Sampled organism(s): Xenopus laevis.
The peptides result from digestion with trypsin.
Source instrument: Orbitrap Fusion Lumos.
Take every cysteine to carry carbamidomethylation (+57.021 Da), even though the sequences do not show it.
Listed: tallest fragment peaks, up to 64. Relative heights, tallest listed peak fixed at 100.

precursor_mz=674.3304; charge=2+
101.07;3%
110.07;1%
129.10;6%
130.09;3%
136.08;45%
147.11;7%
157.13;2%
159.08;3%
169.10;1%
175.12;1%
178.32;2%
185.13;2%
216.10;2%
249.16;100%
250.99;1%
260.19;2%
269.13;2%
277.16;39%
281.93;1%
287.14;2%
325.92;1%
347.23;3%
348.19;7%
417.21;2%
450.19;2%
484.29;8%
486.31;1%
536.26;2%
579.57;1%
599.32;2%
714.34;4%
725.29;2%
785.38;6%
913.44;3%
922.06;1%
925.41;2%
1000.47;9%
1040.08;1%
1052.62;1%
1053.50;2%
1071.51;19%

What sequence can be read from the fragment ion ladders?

Neutral precursor mass: 1346.646 Da, from m/z 674.3304 at charge 2+.

y series, read from the C-terminus, beginning at water plus a proton (19.018):
y1 147.11: +128.09 = K
y2 260.19: +113.08 = L/I
y3 347.23: +87.04 = S
y4 484.29: +137.06 = H
y5 599.32: +115.03 = D
y6 714.34: +115.02 = D
y7 785.38: +71.04 = A
y8 913.44: +128.06 = Q
y9 1000.47: +87.03 = S
y10 1071.51: +71.04 = A
Last y -> MH+ (whole peptide): 276.14 = perhaps L/I + Y (order unknown)

In the b series, reading runs from the N-terminus and begins at a proton (1.007):
b2 277.16: +276.15 = perhaps L/I + Y (order unknown)
b3 348.19: +71.03 = A

Together the steps give <276.15>ASQADDHSLK, with each open stretch written as its mass. L is written for L/I.

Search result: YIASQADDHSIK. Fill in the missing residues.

The gap of 276.15 is YI, calculated 276.147.
Calculated mass 1346.647 Da; observed 1346.646 Da.

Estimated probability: 99%
Interpreted peaks: 249.16 a2; 136.08 imm. Y; 277.16 b2; 1071.51 y10; 1000.47 y9; 484.29 y4; 147.11 y1; 348.19 b3; 129.10 y1-H2O; 785.38 y7; 714.34 y6; 913.44 y8; 101.07 imm. Q; 347.23 y3; 159.08 internal AS; 130.09 y1-NH3; 216.10 internal SQ; 599.32 y5; 1053.50 y10-H2O; 287.14 internal ASQ; 536.26 y10++; 185.13 internal IA; 269.13 internal ASQ-H2O; 260.19 y2; 157.13 internal IA-CO; 417.21 b4-H2O; 110.07 imm. H